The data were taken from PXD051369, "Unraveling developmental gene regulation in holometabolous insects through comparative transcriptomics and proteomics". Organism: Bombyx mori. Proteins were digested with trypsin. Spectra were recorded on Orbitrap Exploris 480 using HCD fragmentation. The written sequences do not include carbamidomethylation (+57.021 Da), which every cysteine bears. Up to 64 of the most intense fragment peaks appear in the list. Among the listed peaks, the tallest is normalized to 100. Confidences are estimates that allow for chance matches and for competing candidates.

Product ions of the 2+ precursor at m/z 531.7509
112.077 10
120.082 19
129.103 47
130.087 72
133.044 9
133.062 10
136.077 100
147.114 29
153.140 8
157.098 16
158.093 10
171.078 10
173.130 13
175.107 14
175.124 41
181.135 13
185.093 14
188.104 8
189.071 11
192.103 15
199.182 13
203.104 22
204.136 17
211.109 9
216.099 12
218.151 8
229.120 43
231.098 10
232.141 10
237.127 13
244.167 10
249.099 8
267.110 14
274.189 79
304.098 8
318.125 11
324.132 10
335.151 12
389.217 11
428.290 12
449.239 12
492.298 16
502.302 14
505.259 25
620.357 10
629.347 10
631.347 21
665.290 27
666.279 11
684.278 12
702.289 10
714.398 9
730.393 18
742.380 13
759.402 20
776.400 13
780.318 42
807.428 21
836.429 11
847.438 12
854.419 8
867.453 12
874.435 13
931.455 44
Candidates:
1) MGDQELDVR - 99%
Modifications: none; Chemical formula: C42H71N13O17S; Precursor mass error: +5.7 ppm; Precursor neutral mass: 1061.487 Da
Ion assignments:
112.077 10 unassigned
120.082 19 unassigned
129.103 47 unassigned
130.087 72 unassigned
133.044 9 unassigned
133.062 10 unassigned
136.077 100 unassigned
147.114 29 unassigned
153.140 8 unassigned
157.098 16 unassigned
158.093 10 y1-NH3+
171.078 10 unassigned
173.130 13 unassigned
175.107 14 unassigned
175.124 41 unassigned
181.135 13 unassigned
185.093 14 unassigned
188.104 8 unassigned
189.071 11 b2+
192.103 15 unassigned
199.182 13 unassigned
203.104 22 unassigned
204.136 17 unassigned
211.109 9 unassigned
216.099 12 unassigned
218.151 8 unassigned
229.120 43 unassigned
231.098 10 unassigned
232.141 10 unassigned
237.127 13 unassigned
244.167 10 unassigned
249.099 8 unassigned
267.110 14 unassigned
274.189 79 y2+
304.098 8 b3+
318.125 11 unassigned
324.132 10 unassigned
335.151 12 unassigned
389.217 11 y3+
428.290 12 unassigned
449.239 12 unassigned
492.298 16 unassigned
502.302 14 y4+
505.259 25 unassigned
620.357 10 unassigned
629.347 10 unassigned
631.347 21 y5+
665.290 27 unassigned
666.279 11 unassigned
684.278 12 unassigned
702.289 10 unassigned
714.398 9 unassigned
730.393 18 unassigned
742.380 13 y6-NH3+
759.402 20 y6+
776.400 13 unassigned
780.318 42 unassigned
807.428 21 unassigned
836.429 11 unassigned
847.438 12 unassigned
854.419 8 unassigned
867.453 12 unassigned
874.435 13 y7+
931.455 44 y8+
Probably co-isolated: EHGYQSIDCGICR (3+, m/z 532.23): b2+ at 267.110, b3+ at 324.132, y2+ at 335.151, y4+ at 505.259, y5+ at 665.290, b6+ at 702.289, y6+ at 780.318